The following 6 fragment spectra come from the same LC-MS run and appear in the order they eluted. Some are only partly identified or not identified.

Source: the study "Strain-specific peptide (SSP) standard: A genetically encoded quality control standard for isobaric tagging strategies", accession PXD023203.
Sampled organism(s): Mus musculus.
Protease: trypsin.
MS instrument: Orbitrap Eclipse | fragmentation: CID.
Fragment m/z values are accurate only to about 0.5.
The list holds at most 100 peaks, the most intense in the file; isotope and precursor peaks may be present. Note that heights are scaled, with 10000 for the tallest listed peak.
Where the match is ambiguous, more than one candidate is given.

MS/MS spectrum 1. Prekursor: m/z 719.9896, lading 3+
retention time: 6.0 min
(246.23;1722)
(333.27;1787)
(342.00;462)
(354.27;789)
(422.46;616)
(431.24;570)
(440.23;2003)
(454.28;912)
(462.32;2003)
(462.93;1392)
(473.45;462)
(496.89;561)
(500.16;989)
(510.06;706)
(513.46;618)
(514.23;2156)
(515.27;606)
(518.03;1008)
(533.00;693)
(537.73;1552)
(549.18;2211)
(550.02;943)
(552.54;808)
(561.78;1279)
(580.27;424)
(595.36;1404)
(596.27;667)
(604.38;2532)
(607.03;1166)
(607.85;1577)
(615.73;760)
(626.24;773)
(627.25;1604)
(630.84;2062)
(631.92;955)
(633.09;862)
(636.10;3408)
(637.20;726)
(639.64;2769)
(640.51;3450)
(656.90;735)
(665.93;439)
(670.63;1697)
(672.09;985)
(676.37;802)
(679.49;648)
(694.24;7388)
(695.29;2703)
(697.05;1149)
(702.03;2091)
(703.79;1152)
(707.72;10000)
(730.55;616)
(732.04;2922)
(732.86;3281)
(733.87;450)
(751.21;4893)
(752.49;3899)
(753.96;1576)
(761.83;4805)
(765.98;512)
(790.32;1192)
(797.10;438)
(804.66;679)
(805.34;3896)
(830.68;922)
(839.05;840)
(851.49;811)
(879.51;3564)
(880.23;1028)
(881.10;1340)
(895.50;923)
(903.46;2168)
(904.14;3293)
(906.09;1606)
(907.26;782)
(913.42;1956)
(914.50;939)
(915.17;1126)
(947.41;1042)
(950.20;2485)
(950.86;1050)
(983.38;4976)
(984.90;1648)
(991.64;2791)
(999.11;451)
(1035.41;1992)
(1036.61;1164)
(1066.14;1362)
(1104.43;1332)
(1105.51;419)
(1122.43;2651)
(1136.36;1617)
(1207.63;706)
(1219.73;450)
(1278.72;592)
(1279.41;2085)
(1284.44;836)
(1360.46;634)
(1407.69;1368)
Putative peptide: [TMTpro]-GSGTSPDEGDAQDSSESAR as its M+1 isotope, probability 99%
Fragment ions:
246.23 y2
333.27 y3
440.23 y8(2+)
462.32 y4
533.00 y10(2+)
537.73 b9-H2O(2+)
549.18 y5
550.02 y5 isotope
561.78 y11(2+)
595.36 b10-H2O(2+)
604.38 b10(2+)
626.24 y12(2+)
630.84 b11-H2O(2+)
636.10 y6
637.20 y6 isotope
639.64 b11(2+)
694.24 b5
695.29 b5 isotope
703.79 b12(2+)
751.21 y7
752.49 b13-H2O(2+)
761.83 b13(2+)
805.34 b14(2+)
879.51 y8
904.14 b16-H2O(2+)
947.41 b17-H2O(2+)
950.20 y9
1035.41 b8
1122.43 y11
1207.63 b10
1278.72 b11

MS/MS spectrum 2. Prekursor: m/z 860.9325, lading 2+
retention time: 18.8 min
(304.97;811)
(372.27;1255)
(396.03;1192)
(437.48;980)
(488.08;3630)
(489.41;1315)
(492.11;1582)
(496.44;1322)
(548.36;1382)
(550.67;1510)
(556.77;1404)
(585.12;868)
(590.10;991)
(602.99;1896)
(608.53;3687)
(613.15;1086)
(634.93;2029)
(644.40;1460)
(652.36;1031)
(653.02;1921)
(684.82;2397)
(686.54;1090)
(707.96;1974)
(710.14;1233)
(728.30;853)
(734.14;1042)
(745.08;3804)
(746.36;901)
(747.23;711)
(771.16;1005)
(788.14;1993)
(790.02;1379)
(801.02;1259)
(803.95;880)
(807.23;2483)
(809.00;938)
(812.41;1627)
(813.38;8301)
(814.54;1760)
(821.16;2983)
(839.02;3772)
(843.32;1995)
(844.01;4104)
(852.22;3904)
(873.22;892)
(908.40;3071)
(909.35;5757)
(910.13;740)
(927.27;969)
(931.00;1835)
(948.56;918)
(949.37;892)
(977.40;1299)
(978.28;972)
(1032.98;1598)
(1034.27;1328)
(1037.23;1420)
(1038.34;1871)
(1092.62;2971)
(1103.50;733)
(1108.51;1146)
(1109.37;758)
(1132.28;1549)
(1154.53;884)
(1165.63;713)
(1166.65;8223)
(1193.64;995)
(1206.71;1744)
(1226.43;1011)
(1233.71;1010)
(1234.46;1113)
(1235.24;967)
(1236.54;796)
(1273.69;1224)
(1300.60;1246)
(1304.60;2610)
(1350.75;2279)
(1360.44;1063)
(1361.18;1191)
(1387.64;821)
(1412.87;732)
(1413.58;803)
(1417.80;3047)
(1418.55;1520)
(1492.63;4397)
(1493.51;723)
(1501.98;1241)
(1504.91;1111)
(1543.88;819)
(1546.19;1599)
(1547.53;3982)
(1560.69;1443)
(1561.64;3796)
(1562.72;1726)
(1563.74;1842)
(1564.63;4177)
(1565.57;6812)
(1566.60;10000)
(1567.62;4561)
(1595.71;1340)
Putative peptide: [TMTpro]-GGHGAEYGAEALER, probability 99%
Fragment ions:
488.08 y4
613.15 b4
728.30 y7-NH3
745.08 y7
813.38 b6
814.54 b6 isotope
852.22 prec-H2O(2+)
908.40 y8
1108.51 y10
1109.37 y10 isotope
1165.63 y11
1233.71 b10
1304.60 b11
1417.80 b12

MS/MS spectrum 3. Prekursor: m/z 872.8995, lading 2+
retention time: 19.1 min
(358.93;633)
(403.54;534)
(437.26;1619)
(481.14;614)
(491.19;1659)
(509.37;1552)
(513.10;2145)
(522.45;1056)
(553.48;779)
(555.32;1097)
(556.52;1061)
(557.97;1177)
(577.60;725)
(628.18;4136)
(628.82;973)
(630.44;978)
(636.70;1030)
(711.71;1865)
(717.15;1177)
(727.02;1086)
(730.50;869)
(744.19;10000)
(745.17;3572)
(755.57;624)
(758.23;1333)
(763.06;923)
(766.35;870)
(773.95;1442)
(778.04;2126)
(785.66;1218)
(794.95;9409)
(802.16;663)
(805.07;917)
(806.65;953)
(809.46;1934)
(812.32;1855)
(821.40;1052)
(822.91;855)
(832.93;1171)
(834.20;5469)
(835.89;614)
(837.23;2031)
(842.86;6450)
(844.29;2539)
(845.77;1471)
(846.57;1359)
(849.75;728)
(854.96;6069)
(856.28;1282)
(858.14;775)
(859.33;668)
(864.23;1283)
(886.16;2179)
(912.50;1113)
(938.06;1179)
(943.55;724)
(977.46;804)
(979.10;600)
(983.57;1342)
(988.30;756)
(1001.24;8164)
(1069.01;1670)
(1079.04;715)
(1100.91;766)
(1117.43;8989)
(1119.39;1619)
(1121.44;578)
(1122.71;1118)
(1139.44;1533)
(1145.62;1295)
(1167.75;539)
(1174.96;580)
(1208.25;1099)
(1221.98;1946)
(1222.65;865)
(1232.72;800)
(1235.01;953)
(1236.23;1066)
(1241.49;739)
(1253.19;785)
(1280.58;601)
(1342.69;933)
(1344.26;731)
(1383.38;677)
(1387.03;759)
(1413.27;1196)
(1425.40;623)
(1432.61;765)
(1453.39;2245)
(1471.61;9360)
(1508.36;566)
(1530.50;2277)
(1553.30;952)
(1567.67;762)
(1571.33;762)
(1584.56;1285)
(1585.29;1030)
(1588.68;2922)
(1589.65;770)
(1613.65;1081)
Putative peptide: [TMTpro]-GEDEEDNNLEVR, carrying a sodium ion in place of a proton (+21.982 Da) at an undetermined site, probability 90%
Fragment ions:
513.10 b2
628.18 b3
630.44 y5
744.19 y6
745.17 y6 isotope
858.14 a5
886.16 b5
988.30 y8
1001.24 b6
1117.43 y9
1383.38 y11
1453.39 b10-H2O
1471.61 b10

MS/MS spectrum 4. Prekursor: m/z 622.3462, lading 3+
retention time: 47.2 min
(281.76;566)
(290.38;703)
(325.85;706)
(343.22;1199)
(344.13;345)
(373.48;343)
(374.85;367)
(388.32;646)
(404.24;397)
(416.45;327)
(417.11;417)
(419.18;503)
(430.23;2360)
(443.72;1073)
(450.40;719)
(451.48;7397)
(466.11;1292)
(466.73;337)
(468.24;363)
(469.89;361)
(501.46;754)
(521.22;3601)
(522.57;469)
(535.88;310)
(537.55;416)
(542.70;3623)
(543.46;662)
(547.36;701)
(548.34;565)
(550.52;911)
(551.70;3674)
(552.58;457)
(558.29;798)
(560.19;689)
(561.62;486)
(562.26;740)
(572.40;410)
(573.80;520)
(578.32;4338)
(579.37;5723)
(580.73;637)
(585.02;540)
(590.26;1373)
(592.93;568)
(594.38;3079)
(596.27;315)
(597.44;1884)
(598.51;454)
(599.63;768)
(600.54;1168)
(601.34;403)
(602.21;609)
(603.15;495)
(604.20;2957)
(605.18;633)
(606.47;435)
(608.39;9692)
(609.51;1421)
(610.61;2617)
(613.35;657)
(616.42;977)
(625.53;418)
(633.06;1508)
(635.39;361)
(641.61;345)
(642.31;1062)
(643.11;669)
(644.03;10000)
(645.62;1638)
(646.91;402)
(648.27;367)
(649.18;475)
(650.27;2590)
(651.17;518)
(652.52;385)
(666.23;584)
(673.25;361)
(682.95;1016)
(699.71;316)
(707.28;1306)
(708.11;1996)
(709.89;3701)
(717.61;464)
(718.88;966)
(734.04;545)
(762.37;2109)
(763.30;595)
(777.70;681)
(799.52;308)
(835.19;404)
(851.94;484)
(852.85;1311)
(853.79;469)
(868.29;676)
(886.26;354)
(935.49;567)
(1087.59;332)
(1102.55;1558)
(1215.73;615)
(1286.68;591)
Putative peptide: [TMTpro]-NPT[Formyl]PGSSELAQK[TMTpro], probability 65%; or [TMTpro]-NPTPGS[Formyl]SELAQK[TMTpro], probability 20%
Localization is not certain.
Fragment ions under the best match:
419.18 b1
443.72 b6(2+)
451.48 y1
542.70 b8-H2O(2+)
551.70 b8(2+)
579.37 y2
608.39 b9(2+)
610.61 y9(2+)
616.42 prec-H2O(3+)
644.03 b10(2+)
650.27 y3
651.17 y3 isotope
708.11 b11(2+)
799.52 b5
1102.55 b8
1215.73 b9
1286.68 b10

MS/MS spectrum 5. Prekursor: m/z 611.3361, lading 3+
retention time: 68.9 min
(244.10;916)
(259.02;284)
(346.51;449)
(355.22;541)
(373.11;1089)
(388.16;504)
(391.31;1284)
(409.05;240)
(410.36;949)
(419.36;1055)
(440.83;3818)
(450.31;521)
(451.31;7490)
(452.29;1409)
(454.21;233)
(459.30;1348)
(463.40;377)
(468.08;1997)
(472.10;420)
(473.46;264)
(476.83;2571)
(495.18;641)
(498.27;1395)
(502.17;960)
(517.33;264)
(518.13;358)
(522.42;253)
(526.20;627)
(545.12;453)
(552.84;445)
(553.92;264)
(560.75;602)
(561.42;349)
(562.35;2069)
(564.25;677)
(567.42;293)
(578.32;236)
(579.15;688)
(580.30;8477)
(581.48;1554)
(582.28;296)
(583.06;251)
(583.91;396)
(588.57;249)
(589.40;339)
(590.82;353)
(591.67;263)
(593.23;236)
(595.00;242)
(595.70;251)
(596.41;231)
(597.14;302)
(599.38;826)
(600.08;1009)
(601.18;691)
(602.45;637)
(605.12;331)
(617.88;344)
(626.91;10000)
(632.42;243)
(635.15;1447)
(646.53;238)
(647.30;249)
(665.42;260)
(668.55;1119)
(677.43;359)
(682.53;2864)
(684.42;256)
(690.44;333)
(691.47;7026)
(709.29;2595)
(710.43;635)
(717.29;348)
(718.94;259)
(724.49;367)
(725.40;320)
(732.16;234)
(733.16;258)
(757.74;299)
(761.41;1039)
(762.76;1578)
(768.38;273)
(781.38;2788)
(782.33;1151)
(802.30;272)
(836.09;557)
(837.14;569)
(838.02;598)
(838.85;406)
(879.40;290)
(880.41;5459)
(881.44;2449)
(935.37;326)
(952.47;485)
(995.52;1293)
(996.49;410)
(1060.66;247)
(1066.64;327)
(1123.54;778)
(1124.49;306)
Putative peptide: [TMTpro]-YT[Formyl]ALVDQEEK[TMTpro], probability 90%
Fragment ions:
391.31 b4(2+)
419.36 y4(2+)
440.83 b5(2+)
451.31 y1
452.29 y1 isotope
476.83 y5(2+)
498.27 b6(2+)
526.20 y6(2+)
562.35 b7(2+) or y2-H2O
580.30 y2
581.48 y2 isotope
626.91 b8(2+)
682.53 b9-H2O(2+) or y9(2+)
691.47 b9(2+)
709.29 y3
710.43 y3 isotope
781.38 b4
782.33 b4 isotope
880.41 b5
881.44 b5 isotope
952.47 y5
995.52 b6
996.49 b6 isotope
1123.54 b7
1124.49 b7 isotope

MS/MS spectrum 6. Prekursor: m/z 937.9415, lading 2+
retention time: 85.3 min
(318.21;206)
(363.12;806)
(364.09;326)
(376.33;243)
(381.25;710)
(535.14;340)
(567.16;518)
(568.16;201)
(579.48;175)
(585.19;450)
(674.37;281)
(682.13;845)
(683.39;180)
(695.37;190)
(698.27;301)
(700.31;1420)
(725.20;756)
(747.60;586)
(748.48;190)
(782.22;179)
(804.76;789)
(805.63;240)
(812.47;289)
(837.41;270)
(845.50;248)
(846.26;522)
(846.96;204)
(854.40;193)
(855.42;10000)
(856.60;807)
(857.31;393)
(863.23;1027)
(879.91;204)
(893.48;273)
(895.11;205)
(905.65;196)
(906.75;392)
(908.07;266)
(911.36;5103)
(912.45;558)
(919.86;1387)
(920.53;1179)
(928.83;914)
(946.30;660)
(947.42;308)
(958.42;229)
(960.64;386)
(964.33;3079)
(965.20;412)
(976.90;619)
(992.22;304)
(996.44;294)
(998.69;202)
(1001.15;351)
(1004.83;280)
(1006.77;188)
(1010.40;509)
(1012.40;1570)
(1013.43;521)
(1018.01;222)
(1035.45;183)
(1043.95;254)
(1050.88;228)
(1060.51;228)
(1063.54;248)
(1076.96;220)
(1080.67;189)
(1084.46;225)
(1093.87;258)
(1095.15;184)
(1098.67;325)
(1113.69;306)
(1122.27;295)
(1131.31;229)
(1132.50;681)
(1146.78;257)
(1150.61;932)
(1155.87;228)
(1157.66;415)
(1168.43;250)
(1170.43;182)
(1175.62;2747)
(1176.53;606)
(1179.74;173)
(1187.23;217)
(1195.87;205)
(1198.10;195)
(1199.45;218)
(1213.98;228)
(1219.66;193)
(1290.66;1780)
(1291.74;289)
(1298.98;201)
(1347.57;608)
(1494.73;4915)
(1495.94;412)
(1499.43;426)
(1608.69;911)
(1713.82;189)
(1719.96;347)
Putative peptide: [TMTpro]-AGEYSVTYDGFNTF, probability 99%
Fragment ions:
363.12 y3-H2O
376.33 b1
381.25 y3
567.16 y5-H2O
585.19 y5
682.13 y6-H2O
700.31 y6
725.20 b4
812.47 b5
846.26 y7-NH3
863.23 y7
893.48 b6-H2O
911.36 b6
912.45 b6 isotope
928.83 prec-H2O(2+)
946.30 y8-H2O
964.33 y8
965.20 y8 isotope
1012.40 b7
1013.43 b7 isotope
1063.54 y9
1132.50 y10-H2O
1150.61 y10
1157.66 b8-H2O
1175.62 b8
1176.53 b8 isotope
1290.66 b9
1291.74 b9 isotope
1347.57 b10
1494.73 b11
1499.43 y13
1608.69 b12